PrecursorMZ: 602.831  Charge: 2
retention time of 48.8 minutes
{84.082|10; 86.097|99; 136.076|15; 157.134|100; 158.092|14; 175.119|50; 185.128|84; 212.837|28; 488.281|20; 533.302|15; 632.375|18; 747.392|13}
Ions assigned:
- 175.119: y1
- 533.302: y5
- 632.375: y6
- 747.392: y7
- 185.128: b2
- 158.092: y1-NH3
- 157.134: a2
- 86.097: imm(L/I)
Candidates, best first:
* ALATTDVTLSGR: probable, 90%
Formula: C50H89N15O19
Monoisotopic mass: 1203.6459 Da
Intensity explained: 84%
Bond coverage: 5 of 11
Neutral mass: 1203.647 Da

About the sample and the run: The sample analysed here came from Microbacterium sp. LEw-1055. Experimental condition: strain: Viu22. Digest: trypsin. Spectra from Q Exactive HF.